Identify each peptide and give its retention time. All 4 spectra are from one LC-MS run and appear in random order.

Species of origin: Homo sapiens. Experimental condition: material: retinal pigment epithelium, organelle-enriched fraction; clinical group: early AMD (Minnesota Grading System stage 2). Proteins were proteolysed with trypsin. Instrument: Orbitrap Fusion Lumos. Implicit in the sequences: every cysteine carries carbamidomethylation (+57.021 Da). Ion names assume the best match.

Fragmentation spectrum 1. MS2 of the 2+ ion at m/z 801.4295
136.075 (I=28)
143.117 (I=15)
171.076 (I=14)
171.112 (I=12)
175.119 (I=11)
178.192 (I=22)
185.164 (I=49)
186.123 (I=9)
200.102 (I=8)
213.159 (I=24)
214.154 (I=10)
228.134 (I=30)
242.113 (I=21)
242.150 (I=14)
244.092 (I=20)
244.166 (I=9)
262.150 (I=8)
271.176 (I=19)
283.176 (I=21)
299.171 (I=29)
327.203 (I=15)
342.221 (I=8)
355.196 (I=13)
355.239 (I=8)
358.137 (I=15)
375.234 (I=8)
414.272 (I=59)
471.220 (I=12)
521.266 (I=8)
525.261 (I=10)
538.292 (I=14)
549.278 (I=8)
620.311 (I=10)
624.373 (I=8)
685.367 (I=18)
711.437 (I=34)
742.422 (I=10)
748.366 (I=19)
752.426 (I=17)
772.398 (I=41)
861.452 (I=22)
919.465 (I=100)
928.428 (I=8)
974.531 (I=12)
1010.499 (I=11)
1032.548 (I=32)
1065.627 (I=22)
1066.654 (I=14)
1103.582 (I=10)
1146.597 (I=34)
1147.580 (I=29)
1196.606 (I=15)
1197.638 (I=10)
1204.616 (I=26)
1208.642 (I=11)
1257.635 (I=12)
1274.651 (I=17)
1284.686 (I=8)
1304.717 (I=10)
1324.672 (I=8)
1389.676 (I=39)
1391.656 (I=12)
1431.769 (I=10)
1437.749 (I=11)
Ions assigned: 228.134 [b_3], 299.171 [b_4], 1204.616 [y_11], 861.452 [y_8], 271.176 [a_4], 748.366 [y_7], 143.117 [a_2], 171.112 [b_2], 974.531 [y_9], 1437.749 [b_15-H2O], 1431.769 [y_14], 620.311 [y_6], 1103.582 [y_10], 549.278 [y_5]
Best hit: VAGAVTELIQAAEAMK (high)
Likely also present: LVDQNIFSFYLSR (2+), giving 175.119 [y_1], 213.159 [b_2], 262.150 [y_2], 375.234 [y_3], 685.367 [y_5], 772.398 [y_6], 919.465 [y_7], 1032.548 [y_8], 1146.597 [y_9], 1274.651 [y_10], 1389.676 [y_11]
tR = 137.1 min

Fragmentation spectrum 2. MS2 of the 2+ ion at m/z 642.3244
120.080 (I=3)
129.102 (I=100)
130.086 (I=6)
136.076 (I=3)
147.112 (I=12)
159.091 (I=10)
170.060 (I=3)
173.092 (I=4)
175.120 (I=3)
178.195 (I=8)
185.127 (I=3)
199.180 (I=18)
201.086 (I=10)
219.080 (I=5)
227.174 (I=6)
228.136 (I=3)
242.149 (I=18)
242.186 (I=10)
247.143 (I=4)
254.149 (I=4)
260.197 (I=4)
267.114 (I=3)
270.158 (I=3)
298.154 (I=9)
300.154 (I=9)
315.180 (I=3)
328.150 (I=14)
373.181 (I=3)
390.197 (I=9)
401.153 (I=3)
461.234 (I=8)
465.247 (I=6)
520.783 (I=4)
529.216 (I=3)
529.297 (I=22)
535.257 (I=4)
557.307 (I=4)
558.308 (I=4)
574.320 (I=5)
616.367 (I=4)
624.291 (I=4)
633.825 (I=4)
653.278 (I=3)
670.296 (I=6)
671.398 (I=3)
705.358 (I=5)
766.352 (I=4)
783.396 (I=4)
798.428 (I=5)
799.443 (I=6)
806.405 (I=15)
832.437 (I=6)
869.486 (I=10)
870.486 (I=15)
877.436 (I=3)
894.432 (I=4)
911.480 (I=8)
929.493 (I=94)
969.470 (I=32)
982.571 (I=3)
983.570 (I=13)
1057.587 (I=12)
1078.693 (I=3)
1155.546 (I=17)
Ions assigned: 129.102 [y_1-H2O], 969.470 [y_8], 1155.546 [y_9], 806.405 [y_7], 147.112 [y_1], 159.091 [imm. W], 390.197 [y_3], 298.154 [b_2-NH3], 461.234 [y_4], 130.086 [y_1-NH3], 574.320 [y_5], 705.358 [y_6], 136.076 [imm. Y], 315.180 [b_2]
Best hit: KWYTMLANEK (high)
Likely also present: ILKPTDENLLK (2+), giving 227.174 [b_2], 260.197 [y_2], 616.367 [y_5], 832.437 [y_7], 911.480 [b_8], 929.493 [y_8], 1057.587 [y_9]
tR = 47.9 min

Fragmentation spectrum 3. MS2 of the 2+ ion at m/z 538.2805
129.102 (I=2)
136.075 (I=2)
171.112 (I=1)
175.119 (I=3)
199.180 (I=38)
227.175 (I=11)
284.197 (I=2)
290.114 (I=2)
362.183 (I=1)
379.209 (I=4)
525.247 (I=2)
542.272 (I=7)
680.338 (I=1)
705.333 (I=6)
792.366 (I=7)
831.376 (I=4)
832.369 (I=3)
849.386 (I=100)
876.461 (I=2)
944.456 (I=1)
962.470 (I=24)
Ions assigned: 849.386 [y_7], 199.180 [a_2], 962.470 [y_8], 227.175 [b_2], 792.366 [y_6], 542.272 [y_4], 705.333 [y_5], 379.209 [y_3], 831.376 [y_7-H2O], 175.119 [y_1], 136.075 [imm. Y], 284.197 [b_3], 525.247 [y_4-NH3], 944.456 [y_8-H2O], 362.183 [y_3-NH3], 171.112 [internal LG]
Best hit: ILGSYYGFR (high)
tR = 66.4 min

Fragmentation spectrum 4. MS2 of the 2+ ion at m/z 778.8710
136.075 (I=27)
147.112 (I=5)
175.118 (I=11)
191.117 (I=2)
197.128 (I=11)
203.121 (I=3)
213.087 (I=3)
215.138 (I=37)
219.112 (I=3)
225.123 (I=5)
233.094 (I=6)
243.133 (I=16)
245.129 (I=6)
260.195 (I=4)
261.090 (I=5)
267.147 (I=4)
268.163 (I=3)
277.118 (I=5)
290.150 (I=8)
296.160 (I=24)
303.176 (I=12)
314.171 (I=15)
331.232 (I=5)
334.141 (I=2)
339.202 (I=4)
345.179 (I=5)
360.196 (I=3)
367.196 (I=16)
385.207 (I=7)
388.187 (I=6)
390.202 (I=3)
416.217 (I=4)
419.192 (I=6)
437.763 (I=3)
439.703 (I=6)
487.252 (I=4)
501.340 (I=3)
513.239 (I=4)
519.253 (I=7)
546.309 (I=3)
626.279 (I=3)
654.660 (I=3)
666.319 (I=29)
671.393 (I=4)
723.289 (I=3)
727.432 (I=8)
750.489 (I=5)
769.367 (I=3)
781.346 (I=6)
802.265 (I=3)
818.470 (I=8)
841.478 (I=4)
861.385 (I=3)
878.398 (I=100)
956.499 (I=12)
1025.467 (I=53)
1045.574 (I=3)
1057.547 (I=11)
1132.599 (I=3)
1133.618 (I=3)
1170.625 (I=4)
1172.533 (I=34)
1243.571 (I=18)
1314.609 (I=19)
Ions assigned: 878.398 [y_7], 1025.467 [y_8], 215.138 [a_2], 1172.533 [y_9], 666.319 [y_5], 296.160 [b_3-H2O], 1314.609 [y_11], 1243.571 [y_10], 367.196 [b_4-H2O], 243.133 [b_2], 314.171 [b_3], 303.176 [y_2], 175.118 [y_1], 290.150 [internal AAF], 385.207 [b_4], 519.253 [y_4], 781.346 [y_6], 439.703 [y_7 2+], 245.129 [internal FP], 225.123 [b_2-H2O], 513.239 [y_8 2+], 219.112 [internal AF], 213.087 [internal PD], 191.117 [internal AF-CO]
Best hit: EIAAFFPDFSEQR (high)
tR = 117.1 min